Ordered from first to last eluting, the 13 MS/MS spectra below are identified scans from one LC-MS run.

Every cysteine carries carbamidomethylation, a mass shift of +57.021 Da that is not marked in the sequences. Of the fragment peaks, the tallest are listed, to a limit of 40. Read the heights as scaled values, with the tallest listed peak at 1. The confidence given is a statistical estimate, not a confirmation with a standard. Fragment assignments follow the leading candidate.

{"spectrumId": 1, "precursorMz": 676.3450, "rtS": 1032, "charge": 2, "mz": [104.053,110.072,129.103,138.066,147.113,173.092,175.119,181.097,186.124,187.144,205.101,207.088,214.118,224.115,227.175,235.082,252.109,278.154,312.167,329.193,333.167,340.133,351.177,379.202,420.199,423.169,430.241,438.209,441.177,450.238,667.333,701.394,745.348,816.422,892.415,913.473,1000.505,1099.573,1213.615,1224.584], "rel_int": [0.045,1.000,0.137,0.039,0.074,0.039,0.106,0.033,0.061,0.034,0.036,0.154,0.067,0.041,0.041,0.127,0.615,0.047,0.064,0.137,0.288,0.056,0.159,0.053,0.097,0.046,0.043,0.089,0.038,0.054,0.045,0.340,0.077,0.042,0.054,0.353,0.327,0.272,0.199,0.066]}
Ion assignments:
y1 175.12
y3 329.19
y4 430.24
y7 701.39
y8 816.42
y9 913.47
y10 1000.51
y11 1099.57
y12 1213.62
b2 252.11
b3 351.18
b4 438.21
y3-NH3 312.17
b2-NH3 235.08
b3-H2O 333.17
b4-H2O 420.20
a2 224.12
precursor-NH3++ 667.33
NV-CO internal 186.12
NV internal 214.12
immonium H 110.07
Proposed sequence: HNVSPDGTLTPGR via the M+1 peak [99%]
Protein match: Citrate transport protein (EmuJ_000902600, A0A068YA31) | Protein positions: 97-109 | Measured neutral mass: 1350.675 Da (M+1 peak)

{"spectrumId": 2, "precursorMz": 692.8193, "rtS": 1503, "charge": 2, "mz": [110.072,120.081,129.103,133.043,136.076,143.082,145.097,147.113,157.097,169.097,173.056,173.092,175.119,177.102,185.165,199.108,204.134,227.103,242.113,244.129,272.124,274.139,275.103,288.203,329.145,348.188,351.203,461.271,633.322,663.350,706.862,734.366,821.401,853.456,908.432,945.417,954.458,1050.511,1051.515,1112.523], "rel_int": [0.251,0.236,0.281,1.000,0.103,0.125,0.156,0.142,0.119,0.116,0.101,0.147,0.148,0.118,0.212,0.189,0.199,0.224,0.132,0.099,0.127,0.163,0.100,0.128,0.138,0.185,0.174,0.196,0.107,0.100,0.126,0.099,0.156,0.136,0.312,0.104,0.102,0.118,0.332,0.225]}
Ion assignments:
y1 147.11
y2 204.13
y4 348.19
y5 461.27
y7 633.32
y8 734.37
y9 821.40
y10 908.43
y12 1112.52
b2 173.06
b3 272.12
b4 329.15
y1-H2O 129.10
y3-NH3 274.14
a3 244.13
immonium F 120.08
Proposed sequence: DGVGFSSTGDLGSGK via the M+1 peak [90%]
Protein match: DNA sliding clamp PCNA (EmuJ_000183500, A0A087W0L0) | Protein positions: 165-179 | Measured neutral mass: 1383.624 Da (M+1 peak)

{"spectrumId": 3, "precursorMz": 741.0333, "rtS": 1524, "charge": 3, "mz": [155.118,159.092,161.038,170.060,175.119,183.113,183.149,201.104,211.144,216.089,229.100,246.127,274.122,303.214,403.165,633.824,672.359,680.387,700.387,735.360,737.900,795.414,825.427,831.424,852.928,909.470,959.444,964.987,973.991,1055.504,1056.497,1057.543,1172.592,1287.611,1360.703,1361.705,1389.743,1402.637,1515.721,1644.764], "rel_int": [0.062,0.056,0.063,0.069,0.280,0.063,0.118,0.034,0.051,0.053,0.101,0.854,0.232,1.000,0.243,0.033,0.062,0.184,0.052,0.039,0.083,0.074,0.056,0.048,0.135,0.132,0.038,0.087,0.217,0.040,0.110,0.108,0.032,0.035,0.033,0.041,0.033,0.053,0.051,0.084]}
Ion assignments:
y1 175.12
y2 303.21
y6 825.43
y10++ 680.39
y11++ 737.90
y12++ 795.41
y13++ 852.93
y14++ 909.47
y15++ 973.99
b2 274.12
b3 403.17
b15++ 959.44
y15-H2O++ 964.99
a2 246.13
Proposed sequence: CLEIDDDHKLRPFYDKR via the M+1 peak [99%]
Protein match: 40S ribosomal protein S6 (EmuJ_000877900, A0A068YG06) | Protein positions: 15-31 | Measured neutral mass: 2220.078 Da (M+1 peak)

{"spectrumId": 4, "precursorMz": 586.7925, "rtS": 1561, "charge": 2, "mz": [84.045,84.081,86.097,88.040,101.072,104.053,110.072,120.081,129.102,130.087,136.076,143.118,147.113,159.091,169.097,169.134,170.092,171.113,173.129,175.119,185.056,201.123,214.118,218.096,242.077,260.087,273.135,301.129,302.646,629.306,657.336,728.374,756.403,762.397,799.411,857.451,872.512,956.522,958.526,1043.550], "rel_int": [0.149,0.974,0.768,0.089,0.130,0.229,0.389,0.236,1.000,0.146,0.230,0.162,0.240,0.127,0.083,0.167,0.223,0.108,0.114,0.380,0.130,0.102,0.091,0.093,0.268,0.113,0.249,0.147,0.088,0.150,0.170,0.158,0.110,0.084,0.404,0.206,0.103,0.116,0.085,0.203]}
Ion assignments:
y1 175.12
y4 629.31
y5 728.37
y6 799.41
b3 260.09
b2-H2O 185.06
b3-H2O 242.08
a1 88.04
immonium Q-NH3 84.05
immonium L/I 86.10
immonium Q 101.07
immonium Y 136.08
Proposed sequence: DSGIAVQYYR via the M+1 peak [99%]
Protein match: Aspartate aminotransferase, mitochondrial (EmuJ_001134100, A0A068YN78) | Protein positions: 160-169 | Measured neutral mass: 1171.570 Da (M+1 peak)

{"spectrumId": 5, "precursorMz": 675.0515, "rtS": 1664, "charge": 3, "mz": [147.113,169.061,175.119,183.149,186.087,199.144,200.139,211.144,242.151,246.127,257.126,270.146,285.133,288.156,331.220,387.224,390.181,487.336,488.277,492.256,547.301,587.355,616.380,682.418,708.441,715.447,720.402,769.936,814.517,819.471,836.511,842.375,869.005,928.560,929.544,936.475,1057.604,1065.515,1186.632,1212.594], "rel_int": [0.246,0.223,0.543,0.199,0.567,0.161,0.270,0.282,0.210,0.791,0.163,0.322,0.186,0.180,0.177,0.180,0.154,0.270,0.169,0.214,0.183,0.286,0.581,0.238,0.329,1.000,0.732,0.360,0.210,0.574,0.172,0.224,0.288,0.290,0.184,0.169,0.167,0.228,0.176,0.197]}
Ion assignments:
y1 147.11
y4 487.34
y5 616.38
y6 715.45
y7 814.52
y8 928.56
y9 1057.60
y14++ 819.47
b2 186.09
b3 257.13
b7 708.44
b2-NH3 169.06
PL-CO internal 183.15
VV internal 199.14
AK internal 200.14
PL internal 211.14
LQ internal 242.15
Proposed sequence: GQAKPLLQEENVVEIARK via the M+1 peak [99%]
Protein match: Aldo keto reductase family 1 member B4 (EmuJ_000156400, A0A087VZW9) | Protein positions: 250-267 | Measured neutral mass: 2022.133 Da (M+1 peak)

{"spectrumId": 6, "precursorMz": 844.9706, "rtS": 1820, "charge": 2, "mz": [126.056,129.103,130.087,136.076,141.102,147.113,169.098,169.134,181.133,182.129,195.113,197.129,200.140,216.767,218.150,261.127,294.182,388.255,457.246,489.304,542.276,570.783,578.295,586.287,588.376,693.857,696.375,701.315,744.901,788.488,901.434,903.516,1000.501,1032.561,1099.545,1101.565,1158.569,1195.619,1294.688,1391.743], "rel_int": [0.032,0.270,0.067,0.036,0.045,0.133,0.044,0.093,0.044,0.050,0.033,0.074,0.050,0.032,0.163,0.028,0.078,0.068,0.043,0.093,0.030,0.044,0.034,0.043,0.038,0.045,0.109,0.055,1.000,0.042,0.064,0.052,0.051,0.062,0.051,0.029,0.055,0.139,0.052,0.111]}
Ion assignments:
y1 147.11
y2 218.15
y4 388.26
y5 489.30
y6 588.38
y8 788.49
y9 903.52
y10 1032.56
y11 1195.62
y12 1294.69
y13 1391.74
y13++ 696.38
y14++ 744.90
b2 200.14
y1-H2O 129.10
y1-NH3 130.09
b2-H2O 182.13
b10-NH3++ 542.28
AP-CO internal 141.10
AP internal 169.10
PV-CO internal 169.13
PP internal 195.11
PV internal 197.13
PPV internal 294.18
PPVY internal 457.25
PPVYE internal 586.29
PPVYED internal 701.32
immonium Y 136.08
Proposed sequence: KAPPVYEDSLVTGLAK via the M+1 peak [99%]
Protein match: Protein F37C4.5 (A0A068YA85) | Protein positions: 535-550 | Measured neutral mass: 1687.927 Da (M+1 peak)

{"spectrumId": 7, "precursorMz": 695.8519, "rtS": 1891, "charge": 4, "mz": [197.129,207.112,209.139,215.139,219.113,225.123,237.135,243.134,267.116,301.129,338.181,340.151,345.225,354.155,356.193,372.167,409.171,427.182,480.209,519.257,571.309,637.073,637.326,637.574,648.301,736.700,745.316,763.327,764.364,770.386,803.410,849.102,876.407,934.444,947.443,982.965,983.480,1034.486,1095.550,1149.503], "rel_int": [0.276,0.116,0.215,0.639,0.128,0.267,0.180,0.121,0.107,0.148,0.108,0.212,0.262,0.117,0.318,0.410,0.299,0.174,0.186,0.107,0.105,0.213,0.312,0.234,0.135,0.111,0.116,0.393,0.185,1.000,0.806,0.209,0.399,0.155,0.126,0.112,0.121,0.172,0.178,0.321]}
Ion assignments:
y3 345.23
y9++ 571.31
y12++ 764.36
y16++ 934.44
y19+++ 736.70
y20+++ 770.39
y21+++ 803.41
y22+++ 849.10
y22++++ 637.07
b3 372.17
b10+++ 356.19
y19-H2O++ 1095.55
b3-H2O 354.16
a2 207.11
HV-CO internal 209.14
HV internal 237.14
YH internal 301.13
HVT internal 338.18
y22++++ 13C 637.33
y22++++ 13C2 637.57
Proposed sequence: AYHVTAIRPGGEPCEWLRPEDAVR via the M+1 peak [90%]
Protein match: Expressed conserved protein (EmuJ_000573000, A0A068Y567) | Protein positions: 2948-2971 | Measured neutral mass: 2779.378 Da (M+1 peak)

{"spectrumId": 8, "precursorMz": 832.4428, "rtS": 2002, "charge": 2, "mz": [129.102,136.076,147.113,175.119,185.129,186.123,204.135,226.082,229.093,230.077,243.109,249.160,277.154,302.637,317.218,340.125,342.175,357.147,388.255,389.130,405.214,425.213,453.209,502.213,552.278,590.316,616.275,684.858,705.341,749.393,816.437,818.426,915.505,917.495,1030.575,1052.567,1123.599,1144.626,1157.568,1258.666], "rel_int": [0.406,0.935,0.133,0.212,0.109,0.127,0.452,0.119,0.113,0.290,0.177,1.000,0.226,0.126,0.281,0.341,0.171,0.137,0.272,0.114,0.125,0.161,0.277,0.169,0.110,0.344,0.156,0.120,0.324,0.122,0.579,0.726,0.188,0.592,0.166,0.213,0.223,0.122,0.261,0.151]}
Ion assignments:
y1 147.11
y2 204.14
y3 317.22
y4 388.26
y6 590.32
y7 705.34
y8 818.43
y9 917.50
y10 1030.58
y11 1144.63
y12 1258.67
b2 277.15
b3 405.21
y1-H2O 129.10
y2-H2O 186.12
y13-H2O++ 684.86
b5-NH3 616.28
a2 249.16
AL internal 185.13
NN internal 229.09
QN internal 243.11
NNL internal 342.18
DSDA internal 389.13
immonium Y 136.08
Proposed sequence: YIQNNLVLDSDALGK via the M+1 peak [99%]
Protein match: T-complex protein 1 subunit alpha (EmuJ_000826700, A0A068YEM2) | Protein positions: 135-149 | Measured neutral mass: 1662.871 Da (M+1 peak)

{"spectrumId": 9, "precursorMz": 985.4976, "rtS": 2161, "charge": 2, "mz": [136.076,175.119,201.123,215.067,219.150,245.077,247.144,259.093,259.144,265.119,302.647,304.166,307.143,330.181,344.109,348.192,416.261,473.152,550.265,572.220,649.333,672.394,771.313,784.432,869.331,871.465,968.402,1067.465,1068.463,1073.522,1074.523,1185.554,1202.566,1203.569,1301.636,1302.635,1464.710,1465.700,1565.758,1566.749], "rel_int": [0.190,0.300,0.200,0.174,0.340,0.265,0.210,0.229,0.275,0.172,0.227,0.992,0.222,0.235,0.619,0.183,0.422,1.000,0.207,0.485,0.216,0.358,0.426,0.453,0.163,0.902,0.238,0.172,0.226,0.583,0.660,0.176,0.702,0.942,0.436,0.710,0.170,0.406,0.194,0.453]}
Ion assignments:
y1 175.12
y4 416.26
y8 784.43
y9 871.47
y11 1073.52
y12 1202.57
y13 1301.64
y14 1464.71
y15 1565.76
b3 304.17
b6-H2O 649.33
FVT-H2O internal 330.18
FVT internal 348.19
immonium Y 136.08
y11 13C 1074.52
y12 13C 1203.57
y13 13C 1302.64
y15 13C 1566.75
Proposed sequence: GVFVTYVESDSPAAEAGLR via the M+2 peak [99%]
Protein match: Syndecan binding protein syntenin (EmuJ_000453900, A0A068Y2H8) | Protein positions: 126-144 | Measured neutral mass: 1968.981 Da (M+2 peak)

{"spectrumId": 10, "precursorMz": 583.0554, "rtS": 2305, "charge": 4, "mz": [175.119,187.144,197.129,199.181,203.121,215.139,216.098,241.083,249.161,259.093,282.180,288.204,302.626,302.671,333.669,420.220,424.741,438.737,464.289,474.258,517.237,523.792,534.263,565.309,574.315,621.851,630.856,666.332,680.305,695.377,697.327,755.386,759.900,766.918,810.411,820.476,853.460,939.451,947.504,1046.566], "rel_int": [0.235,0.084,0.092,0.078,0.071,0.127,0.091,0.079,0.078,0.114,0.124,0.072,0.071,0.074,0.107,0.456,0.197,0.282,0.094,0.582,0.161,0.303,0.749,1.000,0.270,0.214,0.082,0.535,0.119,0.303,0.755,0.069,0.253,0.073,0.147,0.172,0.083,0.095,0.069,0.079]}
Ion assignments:
y1 175.12
y4 420.22
y5 534.26
y6 697.33
y7 810.41
y8 939.45
b6 666.33
b6++ 333.67
b8++ 438.74
b9 947.50
b9++ 474.26
b10 1046.57
b10++ 523.79
b11++ 574.32
b12++ 630.86
b13++ 695.38
b14++ 759.90
y5-NH3 517.24
y6-NH3 680.31
b11-H2O++ 565.31
b12-H2O++ 621.85
TL-CO internal 187.14
TL-H2O internal 197.13
TL internal 215.14
EE-H2O internal 241.08
EE internal 259.09
PLA internal 282.18
Proposed sequence: GRDTVHPLAVTLEELYNGSTR via the M+1 peak [99%]
Protein match: DnaJ subfamily A (EmuJ_000101800, A0A087VYQ3) | Protein positions: 106-126 | Measured neutral mass: 2328.192 Da (M+1 peak)

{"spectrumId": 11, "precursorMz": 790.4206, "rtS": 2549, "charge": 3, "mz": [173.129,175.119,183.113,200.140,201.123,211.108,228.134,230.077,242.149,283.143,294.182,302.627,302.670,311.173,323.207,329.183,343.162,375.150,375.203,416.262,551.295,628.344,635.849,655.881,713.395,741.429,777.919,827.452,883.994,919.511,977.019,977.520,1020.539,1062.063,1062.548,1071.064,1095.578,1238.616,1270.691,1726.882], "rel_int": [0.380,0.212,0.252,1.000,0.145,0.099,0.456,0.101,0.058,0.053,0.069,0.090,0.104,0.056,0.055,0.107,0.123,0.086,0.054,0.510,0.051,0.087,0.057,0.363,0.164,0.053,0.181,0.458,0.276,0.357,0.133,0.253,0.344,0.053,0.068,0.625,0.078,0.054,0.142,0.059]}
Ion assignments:
y1 175.12
y3 416.26
y5 628.34
y6 741.43
y11++ 655.88
y12++ 713.40
y13++ 777.92
y14++ 827.45
y15++ 883.99
y16++ 919.51
y17++ 977.02
y18++ 1020.54
y19++ 1071.06
b2 228.13
b3 329.18
y19-H2O++ 1062.06
y19-NH3++ 1062.55
b2-NH3 211.11
b3-H2O 311.17
a2 200.14
LQ internal 242.15
TSDA internal 375.15
y17++ 13C 977.52
Proposed sequence: NLTSDAIVEDVVNTRLPDLQR via the M+1 peak [99%]
Protein match: Probable imidazolonepropionase (EmuJ_001045500, A0A068YKP8) | Protein positions: 205-225 | Measured neutral mass: 2368.240 Da (M+1 peak)

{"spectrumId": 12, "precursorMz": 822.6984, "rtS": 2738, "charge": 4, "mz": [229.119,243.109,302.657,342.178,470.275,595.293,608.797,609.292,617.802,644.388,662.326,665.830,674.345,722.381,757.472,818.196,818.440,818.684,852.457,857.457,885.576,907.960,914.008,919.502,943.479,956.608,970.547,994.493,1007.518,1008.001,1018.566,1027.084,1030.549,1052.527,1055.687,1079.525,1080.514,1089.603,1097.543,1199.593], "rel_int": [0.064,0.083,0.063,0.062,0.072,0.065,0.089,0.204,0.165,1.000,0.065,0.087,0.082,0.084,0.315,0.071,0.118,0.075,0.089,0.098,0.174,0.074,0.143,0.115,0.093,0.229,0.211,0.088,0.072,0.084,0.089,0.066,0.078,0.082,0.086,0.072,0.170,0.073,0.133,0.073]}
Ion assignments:
y5 644.39
y6 757.47
y7 885.58
y8 956.61
y15++ 857.46
y16++ 914.01
y17++ 970.55
y18++ 1027.08
b2 243.11
b3 342.18
b10 1097.54
b11++ 617.80
b12++ 674.35
y18-NH3++ 1018.57
b6-NH3 662.33
b10-H2O 1079.53
b10-NH3 1080.51
b11-H2O++ 608.80
b11-NH3++ 609.29
b12-NH3++ 665.83
b13-NH3++ 722.38
b16-NH3++ 907.96
b17-NH3++ 943.48
b18-H2O++ 1007.52
b18-NH3++ 1008.00
precursor-NH3++++ 818.20
EV internal 229.12
PPFK internal 470.28
precursor-NH3++++ 13C 818.44
precursor-NH3++++ 13C2 818.68
Proposed sequence: QNVTHVASPYHILLEEAEAEVAKLPPFKR via the M+1 peak [90%]
Protein match: Inorganic pyrophosphatase (EmuJ_000487400, A0A068Y611) | Protein positions: 243-271 | Measured neutral mass: 3286.764 Da (M+1 peak)

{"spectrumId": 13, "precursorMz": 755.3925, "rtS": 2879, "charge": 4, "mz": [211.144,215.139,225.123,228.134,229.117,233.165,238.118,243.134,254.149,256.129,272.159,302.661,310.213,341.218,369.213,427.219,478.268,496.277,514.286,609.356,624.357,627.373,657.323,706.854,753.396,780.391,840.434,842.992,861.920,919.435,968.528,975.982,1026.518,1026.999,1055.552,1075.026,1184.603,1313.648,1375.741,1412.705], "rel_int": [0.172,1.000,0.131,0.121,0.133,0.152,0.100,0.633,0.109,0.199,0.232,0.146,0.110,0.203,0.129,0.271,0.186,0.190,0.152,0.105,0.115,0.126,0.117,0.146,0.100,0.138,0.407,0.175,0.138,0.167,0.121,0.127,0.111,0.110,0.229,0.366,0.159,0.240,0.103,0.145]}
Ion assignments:
y5 624.36
y6 753.40
y7 840.43
y8 968.53
y9 1055.55
y10 1184.60
y11 1313.65
y11++ 657.32
y12 1412.71
y12++ 706.85
y13++ 780.39
y14++ 861.92
y15++ 919.44
y16++ 975.98
y17++ 1026.52
y18++ 1075.03
b2 243.13
b5 514.29
b6 627.37
b2-H2O 225.12
b5-H2O 496.28
b6-H2O 609.36
a2 215.14
LD internal 229.12
LTG-H2O internal 254.15
LTG internal 272.16
PTLD internal 427.22
Proposed sequence: EILTGILEPTLDYFVEESKSENHVVR via the M+1 peak [99%]
Protein match: Armadillo type fold (EmuJ_000222600, A0A087W110) | Protein positions: 333-358 | Measured neutral mass: 3017.541 Da (M+1 peak)

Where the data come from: The biological material was derived from Echinococcus multilocularis. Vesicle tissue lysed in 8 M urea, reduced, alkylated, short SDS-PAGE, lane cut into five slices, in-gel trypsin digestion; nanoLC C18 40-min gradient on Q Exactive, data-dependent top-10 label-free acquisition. Conditions of this sample: material: metacestode vesicle tissue; method: nanoLC C18, Q Exactive, data-dependent label-free. Digestion was done with trypsin. Fragment ions were generated by HCD.